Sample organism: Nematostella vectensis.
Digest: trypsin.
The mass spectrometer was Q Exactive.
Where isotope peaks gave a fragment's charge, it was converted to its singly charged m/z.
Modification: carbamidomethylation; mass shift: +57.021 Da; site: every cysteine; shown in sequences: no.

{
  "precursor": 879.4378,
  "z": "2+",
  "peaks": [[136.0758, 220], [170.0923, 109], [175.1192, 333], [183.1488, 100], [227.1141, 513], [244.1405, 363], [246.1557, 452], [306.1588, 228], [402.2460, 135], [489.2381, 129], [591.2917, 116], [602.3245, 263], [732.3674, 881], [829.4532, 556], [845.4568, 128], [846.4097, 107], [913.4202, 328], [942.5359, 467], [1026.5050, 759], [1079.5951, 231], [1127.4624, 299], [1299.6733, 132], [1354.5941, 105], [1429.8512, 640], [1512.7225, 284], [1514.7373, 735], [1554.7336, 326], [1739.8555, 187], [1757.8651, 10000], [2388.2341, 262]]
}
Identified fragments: 136.0758 -> imm Y; 175.1192 -> y1; 227.1141 -> b2-17; 244.1405 -> b2; 246.1557 -> y2; 489.2381 -> int(PLYD); 732.3674 -> b6; 845.4568 -> b7; 913.4202 -> y7; 1026.5050 -> y8; 1512.7225 -> b12; 1514.7373 -> y12; 1757.8651 -> p
Proposed sequence: SRPLYDIPYMFEAR (prob. 90%)
Modifications: none
Calculated mass: 1756.8607 Da
Intensity explained: 78%
Bond coverage: 5 of 13
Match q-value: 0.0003
Residues the ladder does not order: S1-R2, P3-D6, P8-E12